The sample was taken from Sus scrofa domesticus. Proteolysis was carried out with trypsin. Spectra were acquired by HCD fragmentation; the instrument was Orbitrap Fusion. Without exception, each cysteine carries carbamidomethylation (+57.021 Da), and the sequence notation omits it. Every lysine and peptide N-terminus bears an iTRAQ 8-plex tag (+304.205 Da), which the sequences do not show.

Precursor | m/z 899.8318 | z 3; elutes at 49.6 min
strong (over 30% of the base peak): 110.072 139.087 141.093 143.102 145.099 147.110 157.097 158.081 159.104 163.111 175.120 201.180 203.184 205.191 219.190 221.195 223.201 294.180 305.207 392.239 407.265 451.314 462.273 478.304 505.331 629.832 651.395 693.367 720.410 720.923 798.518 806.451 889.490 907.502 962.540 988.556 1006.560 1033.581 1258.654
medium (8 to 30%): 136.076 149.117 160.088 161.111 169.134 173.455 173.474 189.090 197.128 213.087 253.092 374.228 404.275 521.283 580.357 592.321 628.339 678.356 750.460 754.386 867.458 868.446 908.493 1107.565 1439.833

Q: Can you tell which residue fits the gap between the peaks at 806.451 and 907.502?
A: With a residue mass of 101.048, threonine (T) matches the gap of 101.051.

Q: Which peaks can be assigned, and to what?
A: y1 at 451.314 | y2 at 580.357 | y3 at 651.395 | y4 at 750.460 | y6 at 962.540 | y7 at 1033.581 | y11 at 1439.833 | b1 at 392.239 | b2 at 521.283 | b3 at 592.321 | b4 at 693.367 | b5 at 806.451 | b6 at 907.502 | b7 at 1006.560 | b9 at 1258.654 | b9^2 at 629.832 | b10^2 at 678.356 | b6-H2O at 889.490 | b7-H2O at 988.556 | internal-PPV at 294.180 | internal-PPVI at 407.265 | Imm-H at 110.072

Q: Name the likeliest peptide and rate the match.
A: SEATLTVHDPPVIAPDVAEK, 0.99

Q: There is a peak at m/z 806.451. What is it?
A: Ion: b5. m/z: 806.451. Corresponds to the first 5 residues (SEATL), charge 1+.

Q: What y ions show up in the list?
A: y1, y2, y3, y4, y6, y7 and y11.

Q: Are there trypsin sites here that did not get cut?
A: No site was missed.